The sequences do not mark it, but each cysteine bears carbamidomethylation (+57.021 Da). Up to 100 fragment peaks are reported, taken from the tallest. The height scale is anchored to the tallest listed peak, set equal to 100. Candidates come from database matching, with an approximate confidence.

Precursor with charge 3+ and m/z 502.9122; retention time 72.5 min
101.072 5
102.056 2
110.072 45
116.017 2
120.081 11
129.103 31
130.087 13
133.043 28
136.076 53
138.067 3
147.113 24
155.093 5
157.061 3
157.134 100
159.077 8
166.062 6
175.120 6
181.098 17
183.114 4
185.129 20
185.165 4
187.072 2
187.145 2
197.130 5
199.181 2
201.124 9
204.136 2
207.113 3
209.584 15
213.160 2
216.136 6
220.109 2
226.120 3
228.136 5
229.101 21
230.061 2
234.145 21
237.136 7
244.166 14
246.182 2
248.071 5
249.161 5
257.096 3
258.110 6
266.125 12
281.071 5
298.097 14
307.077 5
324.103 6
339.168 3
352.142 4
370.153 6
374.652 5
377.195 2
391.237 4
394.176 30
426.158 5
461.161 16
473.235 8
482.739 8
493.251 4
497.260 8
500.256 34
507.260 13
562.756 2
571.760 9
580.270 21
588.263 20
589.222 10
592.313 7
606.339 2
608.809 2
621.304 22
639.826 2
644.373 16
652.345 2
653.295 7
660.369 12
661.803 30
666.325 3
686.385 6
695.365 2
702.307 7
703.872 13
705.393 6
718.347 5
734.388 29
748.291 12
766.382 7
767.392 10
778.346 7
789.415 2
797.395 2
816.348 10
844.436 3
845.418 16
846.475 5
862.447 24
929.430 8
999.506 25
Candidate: ALYCHQLNICSK
Probability: 99%
Theoretical neutral mass: 1505.7119 Da
Mass error: +1.9 ppm
Matched intensity: 63%
Measured neutral mass: 1505.715 Da
Order not shown by the fragments: none
Ion assignments:
147.113,y1
234.145,y2
394.176,y3
507.260,y4
621.304,y5
734.388,y6
862.447,y7
999.506,y8
500.256,y8²⁺
580.270,y9²⁺
661.803,y10²⁺
718.347,y11²⁺
185.129,b2
129.103,y1-H2O
130.087,y1-NH3
216.136,y2-H2O
844.436,y7-H2O
845.418,y7-NH3
571.760,y9-NH3²⁺
653.295,y10-NH3²⁺
157.134,a2
228.136,LN internal
230.061,CS-H2O internal
248.071,CS internal
266.125,HQ internal
298.097,CH internal
324.103,YC internal
426.158,CHQ internal
461.161,YCH internal
493.251,HQLN internal
589.222,YCHQ internal
101.072,immonium Q
110.072,immonium H
133.043,immonium C(cam)
136.076,immonium Y

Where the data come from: Species of origin: Homo sapiens. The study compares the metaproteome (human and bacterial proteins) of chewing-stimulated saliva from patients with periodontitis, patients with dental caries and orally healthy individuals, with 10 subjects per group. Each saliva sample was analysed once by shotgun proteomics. Recorded for this sample: material: stimulated saliva; extract: LysC and trypsin digest; method: nano-LC C18 reversed phase, Q Exactive HF, top12 DDA HCD. The peptide ions were fragmented by HCD.